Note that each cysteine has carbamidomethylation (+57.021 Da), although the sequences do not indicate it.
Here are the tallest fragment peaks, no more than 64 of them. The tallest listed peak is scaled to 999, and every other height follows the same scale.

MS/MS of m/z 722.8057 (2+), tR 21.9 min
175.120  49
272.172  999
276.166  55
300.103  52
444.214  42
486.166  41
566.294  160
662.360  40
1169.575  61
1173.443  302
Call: (pyro)-QGMADEDAKEDPR
P(correct): 90%
Precursor error: +2.2 ppm | Matched intensity: 82% | Cleavages seen: 4 of 12 | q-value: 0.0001 | Taxon: Brucella abortus | Measured neutral mass: 1443.597 Da | Stretches of unproven order: Q1-M3, A4-D5, E6-D11
What each peak is: 175.12 (y1), 272.17 (y2), 300.10 (b3), 444.21 (int(EDAK)), 486.17 (b5), 1173.44 (b11)

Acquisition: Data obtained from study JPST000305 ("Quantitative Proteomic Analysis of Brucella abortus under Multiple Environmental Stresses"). The sample originates from Brucella abortus. Sample conditions: strain: 104-M; material: cells. Proteins were proteolysed with trypsin. Instrument for these spectra: Q Exactive.